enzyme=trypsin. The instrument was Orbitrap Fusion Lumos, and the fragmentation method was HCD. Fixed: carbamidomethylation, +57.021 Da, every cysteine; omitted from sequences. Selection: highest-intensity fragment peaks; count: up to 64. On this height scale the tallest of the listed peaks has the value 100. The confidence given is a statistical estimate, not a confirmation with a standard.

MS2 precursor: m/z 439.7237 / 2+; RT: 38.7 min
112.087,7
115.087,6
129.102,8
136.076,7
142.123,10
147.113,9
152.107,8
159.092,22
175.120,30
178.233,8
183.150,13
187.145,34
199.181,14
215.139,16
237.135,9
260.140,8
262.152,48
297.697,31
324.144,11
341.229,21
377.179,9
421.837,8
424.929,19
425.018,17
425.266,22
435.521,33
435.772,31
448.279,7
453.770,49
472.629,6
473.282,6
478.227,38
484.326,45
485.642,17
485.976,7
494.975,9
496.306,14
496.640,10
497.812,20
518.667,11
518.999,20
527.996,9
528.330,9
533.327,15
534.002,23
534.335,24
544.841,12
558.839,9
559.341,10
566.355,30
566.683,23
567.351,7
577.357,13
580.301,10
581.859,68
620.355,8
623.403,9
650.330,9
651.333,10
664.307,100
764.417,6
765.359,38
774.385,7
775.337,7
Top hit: LTWTDSR
Estimated confidence: 0.99
Calculated mass: 877.4294 Da | Precursor mass error: +3.9 ppm | Explained intensity: 30% | Cleavages seen: 6 of 6 | Residues whose order the peaks leave open: none
Annotated peaks:
112.087,7 "immonium R-NH3"
115.087,6 "?"
129.102,8 "?"
136.076,7 "?"
142.123,10 "?"
147.113,9 "?"
152.107,8 "?"
159.092,22 "immonium W"
175.120,30 "y1"
178.233,8 "?"
183.150,13 "?"
187.145,34 "a2"
199.181,14 "?"
215.139,16 "b2"
237.135,9 "?"
260.140,8 "?"
262.152,48 "y2"
297.697,31 "?"
324.144,11 "y5-NH3++"
341.229,21 "?"
377.179,9 "y3"
421.837,8 "?"
424.929,19 "?"
425.018,17 "?"
425.266,22 "?"
435.521,33 "?"
435.772,31 "?"
448.279,7 "?"
453.770,49 "?"
472.629,6 "?"
473.282,6 "?"
478.227,38 "y4"
484.326,45 "?"
485.642,17 "?"
485.976,7 "?"
494.975,9 "?"
496.306,14 "?"
496.640,10 "?"
497.812,20 "?"
518.667,11 "?"
518.999,20 "?"
527.996,9 "?"
528.330,9 "?"
533.327,15 "?"
534.002,23 "?"
534.335,24 "?"
544.841,12 "?"
558.839,9 "?"
559.341,10 "?"
566.355,30 "?"
566.683,23 "?"
567.351,7 "?"
577.357,13 "?"
580.301,10 "?"
581.859,68 "?"
620.355,8 "?"
623.403,9 "?"
650.330,9 "?"
651.333,10 "?"
664.307,100 "y5"
764.417,6 "?"
765.359,38 "y6"
774.385,7 "?"
775.337,7 "?"